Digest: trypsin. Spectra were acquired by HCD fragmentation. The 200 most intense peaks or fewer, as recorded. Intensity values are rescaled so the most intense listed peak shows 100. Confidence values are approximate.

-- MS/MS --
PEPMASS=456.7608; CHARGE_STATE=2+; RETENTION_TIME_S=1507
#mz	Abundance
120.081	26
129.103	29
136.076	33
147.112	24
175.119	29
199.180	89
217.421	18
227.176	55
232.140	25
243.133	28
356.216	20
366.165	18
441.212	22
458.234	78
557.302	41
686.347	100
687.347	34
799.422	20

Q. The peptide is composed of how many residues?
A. Peptide length = 8 residues.

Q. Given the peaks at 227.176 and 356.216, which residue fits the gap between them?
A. Subtraction gives 129.040, which matches the residue mass of glutamate (E) (129.043).

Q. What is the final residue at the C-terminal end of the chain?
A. The residue is arginine (R).

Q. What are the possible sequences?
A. LLEVPEGR
ID confidence: 98%

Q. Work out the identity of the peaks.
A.
175.119  y1
199.180  a2
227.176  b2
232.140  y2
243.133  LE internal
356.216  b3
441.212  y4-NH3
557.302  y5
686.347  y6
687.347  y6 isotope
799.422  y7

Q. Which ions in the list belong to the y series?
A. y1, y2, y5, y6 and y7.